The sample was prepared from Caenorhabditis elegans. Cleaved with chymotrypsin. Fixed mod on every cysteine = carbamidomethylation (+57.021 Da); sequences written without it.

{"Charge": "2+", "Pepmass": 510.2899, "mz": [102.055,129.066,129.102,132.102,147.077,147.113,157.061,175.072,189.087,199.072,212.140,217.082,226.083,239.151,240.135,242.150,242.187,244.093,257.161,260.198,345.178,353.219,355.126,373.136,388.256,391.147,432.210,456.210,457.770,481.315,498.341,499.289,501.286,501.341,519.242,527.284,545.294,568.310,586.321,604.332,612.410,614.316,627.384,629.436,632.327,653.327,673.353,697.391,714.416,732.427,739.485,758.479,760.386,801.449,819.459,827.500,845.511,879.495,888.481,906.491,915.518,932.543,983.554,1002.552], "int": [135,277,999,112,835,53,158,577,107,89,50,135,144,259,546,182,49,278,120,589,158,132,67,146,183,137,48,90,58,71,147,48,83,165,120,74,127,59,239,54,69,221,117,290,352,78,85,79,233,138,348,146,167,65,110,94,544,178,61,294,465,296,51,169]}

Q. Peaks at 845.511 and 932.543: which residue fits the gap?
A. The peaks are 87.032 apart, matching serine (S) with residue mass 87.032.

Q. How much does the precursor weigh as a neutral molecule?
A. By the relation M = (m/z − 1.00728) × 2, M is 1018.565 Da.

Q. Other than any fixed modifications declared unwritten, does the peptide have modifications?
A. No modifications to list.

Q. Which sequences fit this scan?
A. SSSEKIQKL 99%

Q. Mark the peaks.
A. 102.055 imm E | 132.102 y1 | 147.077 a2 | 157.061 b2-H2O | 175.072 b2 | 189.087 int SE-CO | 199.072 int SE-H2O | 217.082 int SE | 242.150 int IQ | 242.187 y2-H2O | 244.093 b3-H2O | 257.161 int QK | 260.198 y2 | 345.178 int SEK | 373.136 b4-H2O | 388.256 y3 | 391.147 b4 | 432.210 int SSEK | 457.770 y8-H2O++ | 498.341 int KIQK | 499.289 int EKIQ | 501.286 parent-H2O++ | 501.341 y4 | 519.242 b5 | 604.332 a6 | 612.410 y5-NH3 | 614.316 b6-H2O | 629.436 y5 | 632.327 b6 | 758.479 y6 | 760.386 b7 | 827.500 y7-H2O | 845.511 y7 | 888.481 b8 | 915.518 y8-NH3 | 932.543 y8

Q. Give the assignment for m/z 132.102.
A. That peak, m/z 132.102, is y1: the last residue (L), charge 1+.

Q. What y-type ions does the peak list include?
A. y1, y2, y3, y4, y5, y6, y7 and y8.

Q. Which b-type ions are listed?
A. b2, b4, b5, b6, b7 and b8.

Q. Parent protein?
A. Chymotrypsinogen A (P00766, Bos taurus), residues 75 to 83.